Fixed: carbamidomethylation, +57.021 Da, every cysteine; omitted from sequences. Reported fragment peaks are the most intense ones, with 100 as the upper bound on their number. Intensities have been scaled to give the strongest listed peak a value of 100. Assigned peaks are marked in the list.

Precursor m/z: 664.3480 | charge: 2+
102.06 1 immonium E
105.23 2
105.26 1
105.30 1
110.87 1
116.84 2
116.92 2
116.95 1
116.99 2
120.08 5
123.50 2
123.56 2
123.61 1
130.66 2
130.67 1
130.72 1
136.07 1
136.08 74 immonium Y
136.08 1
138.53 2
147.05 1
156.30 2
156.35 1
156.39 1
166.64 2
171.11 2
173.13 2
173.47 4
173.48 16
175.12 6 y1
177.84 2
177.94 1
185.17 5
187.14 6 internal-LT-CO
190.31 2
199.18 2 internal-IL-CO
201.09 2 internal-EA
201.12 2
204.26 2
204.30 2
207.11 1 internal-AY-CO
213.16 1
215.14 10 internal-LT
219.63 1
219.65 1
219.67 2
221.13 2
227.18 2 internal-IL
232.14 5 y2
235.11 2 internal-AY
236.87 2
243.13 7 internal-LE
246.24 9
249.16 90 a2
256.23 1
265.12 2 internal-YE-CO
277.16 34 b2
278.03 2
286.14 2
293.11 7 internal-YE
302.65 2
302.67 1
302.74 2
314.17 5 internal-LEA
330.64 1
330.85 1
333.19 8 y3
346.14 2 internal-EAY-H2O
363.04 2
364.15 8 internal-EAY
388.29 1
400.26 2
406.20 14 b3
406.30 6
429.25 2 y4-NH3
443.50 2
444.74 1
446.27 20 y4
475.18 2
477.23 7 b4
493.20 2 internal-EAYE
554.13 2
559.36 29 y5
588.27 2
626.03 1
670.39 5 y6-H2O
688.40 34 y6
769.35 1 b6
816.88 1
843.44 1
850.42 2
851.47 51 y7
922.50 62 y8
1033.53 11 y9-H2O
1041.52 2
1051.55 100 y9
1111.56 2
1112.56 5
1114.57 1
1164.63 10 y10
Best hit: YLEAYEILTGR, 99%
Formula: C61H94N14O19 | Share of listed intensity explained: 81% | Cleavages seen: 10 of 10 | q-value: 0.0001 | Source protein: Phosphoribosylaminoimidazole-succinocarboxamide synthase (purC, Q72DY4) | Residues: 284-294 | Taxon: Nitratidesulfovibrio vulgaris | Measured neutral mass: 1326.681 Da | Order not shown by the fragments: none

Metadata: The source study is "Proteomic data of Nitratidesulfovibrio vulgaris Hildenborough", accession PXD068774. Source organism: Nitratidesulfovibrio vulgaris str. Hildenborough. Experimental condition: strain: Hildenborough DSM 644; material: whole cell pellet; treatment: no sulfamethoxazole; dose: 0 µM; medium: hydrogen, acetate, sulfate; time: day 31, late stationary phase; extract: tryptic digest of crude extract. Enzyme: trypsin. The instrument was Orbitrap Fusion, and the fragmentation method was HCD.